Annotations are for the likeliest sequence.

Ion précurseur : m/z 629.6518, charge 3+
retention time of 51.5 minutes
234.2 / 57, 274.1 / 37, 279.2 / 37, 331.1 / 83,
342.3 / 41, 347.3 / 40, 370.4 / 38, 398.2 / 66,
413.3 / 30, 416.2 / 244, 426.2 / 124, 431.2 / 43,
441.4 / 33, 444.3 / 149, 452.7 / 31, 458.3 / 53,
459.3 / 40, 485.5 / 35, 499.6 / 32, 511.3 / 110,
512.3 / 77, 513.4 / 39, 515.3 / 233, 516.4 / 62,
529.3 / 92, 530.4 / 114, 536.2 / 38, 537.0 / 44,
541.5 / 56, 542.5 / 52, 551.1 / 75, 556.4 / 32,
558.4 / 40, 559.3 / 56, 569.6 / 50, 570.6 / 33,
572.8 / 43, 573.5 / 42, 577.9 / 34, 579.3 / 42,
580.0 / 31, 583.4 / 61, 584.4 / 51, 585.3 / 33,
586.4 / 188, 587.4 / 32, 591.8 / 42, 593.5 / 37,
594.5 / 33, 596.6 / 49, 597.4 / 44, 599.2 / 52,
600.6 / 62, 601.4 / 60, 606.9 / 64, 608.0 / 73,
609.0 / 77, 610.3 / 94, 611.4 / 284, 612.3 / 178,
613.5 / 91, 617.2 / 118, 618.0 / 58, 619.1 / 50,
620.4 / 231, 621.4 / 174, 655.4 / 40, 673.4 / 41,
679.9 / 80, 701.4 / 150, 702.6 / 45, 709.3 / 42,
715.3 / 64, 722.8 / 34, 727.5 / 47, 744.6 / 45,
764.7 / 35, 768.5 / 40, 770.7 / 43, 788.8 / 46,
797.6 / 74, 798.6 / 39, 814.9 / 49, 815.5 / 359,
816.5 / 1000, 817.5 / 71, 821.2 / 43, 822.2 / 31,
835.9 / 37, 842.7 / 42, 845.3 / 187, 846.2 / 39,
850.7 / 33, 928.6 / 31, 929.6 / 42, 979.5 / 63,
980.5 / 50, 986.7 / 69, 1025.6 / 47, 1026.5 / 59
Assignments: y2 at 234.2, a4 at 331.1, y3 at 347.3, b5 at 458.3, b6-18 at 511.3, y5 at 515.3, y5 iso1 at 516.4, b6 at 529.3, y6 at 586.4, y6 iso1 at 587.4, b7-18 at 610.3, b7-17 at 611.4, y7 at 701.4, y7 iso1 at 702.6, y8 at 816.5, y8 iso1 at 817.5, y9 at 929.6
Best match: SGDVVAVTGDGIN(deam)DAPALSK
Estimated confidence: 0.95
PTMs: deamidation on N13
Chemical formula: C79H131N21O32
Precursor mass error: +3.5 ppm
Bonds covered: 9 of 19
Stretches of unproven order: S1-V5, V7-G11, P16-A17, S19-K20

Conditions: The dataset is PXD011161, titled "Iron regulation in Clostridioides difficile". Taxon: Clostridioides difficile 050-P50-2011. Sample conditions: material: cells (cytoplasmic proteome); genotype: wild type; treatment: low iron; dose: 0.2 µM iron; time: exponential growth phase; medium: Clostridium difficile minimal medium (CDMM). Enzyme used for proteolysis: trypsin. Mass spectrometer: LTQ Orbitrap Elite. Fragmentation method: CID. Fragment tolerance: 0.5 m/z.